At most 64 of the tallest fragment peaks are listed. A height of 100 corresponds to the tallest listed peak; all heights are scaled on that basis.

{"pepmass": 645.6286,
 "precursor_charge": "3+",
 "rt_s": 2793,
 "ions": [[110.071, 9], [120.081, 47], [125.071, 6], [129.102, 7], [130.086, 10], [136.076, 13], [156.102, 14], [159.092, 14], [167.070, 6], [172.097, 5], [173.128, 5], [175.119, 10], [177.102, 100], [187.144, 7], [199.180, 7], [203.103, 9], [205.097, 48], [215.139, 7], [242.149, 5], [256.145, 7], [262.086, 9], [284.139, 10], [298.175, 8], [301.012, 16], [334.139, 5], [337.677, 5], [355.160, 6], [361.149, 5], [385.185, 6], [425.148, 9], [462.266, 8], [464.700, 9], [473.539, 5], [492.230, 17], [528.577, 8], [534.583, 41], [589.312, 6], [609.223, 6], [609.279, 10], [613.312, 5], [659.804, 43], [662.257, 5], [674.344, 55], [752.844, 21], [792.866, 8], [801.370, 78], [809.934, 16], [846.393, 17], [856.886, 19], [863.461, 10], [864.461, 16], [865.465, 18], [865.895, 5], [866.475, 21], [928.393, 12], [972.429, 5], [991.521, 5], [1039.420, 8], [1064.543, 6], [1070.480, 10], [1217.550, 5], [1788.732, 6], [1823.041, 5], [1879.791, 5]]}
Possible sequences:
* GFEPWTFSHGDPDSK[Lactyl]R (0.90)
Modifications: lactylation on K15; Chemical formula: C87H119N23O28; Error: +2.3 ppm; Backbone bonds with an ion: 11 of 15; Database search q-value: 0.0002; Observed mass: 1933.864 Da
Ion assignments: {"immonium H": 110.071, "immonium F": 120.081, "immonium W": 159.092, "y1": 175.119, "a2": 177.102, "b2": 205.097, "internal-PW-CO": 256.145, "internal-PW": 284.139, "b3": 334.139, "y5^2+": 337.677, "internal-PWT": 385.185, "y3": 462.266, "y8^2+": 492.230, "y13^3+": 534.583, "y10^2+": 609.279, "y11^2+": 659.804, "y5": 674.344, "y12^2+": 752.844, "y13^2+": 801.370, "y7": 846.393, "y14-H2O^2+": 856.886, "y14^2+": 865.895, "y9": 1070.480, "y10": 1217.550}

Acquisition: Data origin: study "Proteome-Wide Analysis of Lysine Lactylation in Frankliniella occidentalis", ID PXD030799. Sample origin: Frankliniella sp. BIOUG14947-G11. Sample details: material: whole insect; extract: anti-lactyllysine immunoaffinity enrichment. Protease: trypsin. Fragmentation was carried out by HCD, with Q Exactive HF as the instrument.